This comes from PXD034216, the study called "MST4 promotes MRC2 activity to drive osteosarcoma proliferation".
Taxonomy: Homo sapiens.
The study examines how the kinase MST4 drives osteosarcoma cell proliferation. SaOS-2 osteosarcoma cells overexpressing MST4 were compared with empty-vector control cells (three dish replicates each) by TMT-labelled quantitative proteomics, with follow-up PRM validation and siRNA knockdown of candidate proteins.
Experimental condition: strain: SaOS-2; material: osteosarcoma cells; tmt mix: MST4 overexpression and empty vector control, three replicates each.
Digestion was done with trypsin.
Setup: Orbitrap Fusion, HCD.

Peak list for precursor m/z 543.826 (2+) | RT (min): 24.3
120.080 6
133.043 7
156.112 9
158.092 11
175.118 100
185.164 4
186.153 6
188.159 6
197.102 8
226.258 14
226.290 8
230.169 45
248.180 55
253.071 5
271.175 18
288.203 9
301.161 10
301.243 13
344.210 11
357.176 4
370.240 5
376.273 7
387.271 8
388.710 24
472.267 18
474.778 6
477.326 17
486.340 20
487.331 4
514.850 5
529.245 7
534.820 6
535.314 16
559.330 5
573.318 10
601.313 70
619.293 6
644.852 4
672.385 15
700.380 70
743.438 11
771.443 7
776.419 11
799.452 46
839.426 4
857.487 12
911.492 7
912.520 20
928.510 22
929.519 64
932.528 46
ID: [+229.1629]-NQEVVLR 0.99
Bond coverage: 6 of 6 | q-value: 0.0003 | Protein: Kinesin-like protein KIF21A (KIF21A, Q7Z4S6) | Taxon: Homo sapiens | Measured neutral mass: 1085.637 Da
Peaks accounted for: [(175.12, "y1 +R"), (288.20, "y2 +L"), (387.27, "y3 +V"), (486.34, "y4 +V"), (743.44, "y6 +QE"), (344.21, "b1 +[+229.1629]-N"), (472.27, "b2 +Q"), (601.31, "b3 +E"), (700.38, "b4 +V"), (799.45, "b5 +V"), (158.09, "y1-NH3"), (271.18, "y2-NH3"), (370.24, "y3-NH3"), (573.32, "a3"), (672.39, "a4"), (534.82, "parent-H2O++"), (535.31, "parent-NH3++"), (357.18, "internal QEV"), (230.17, "tag ion")]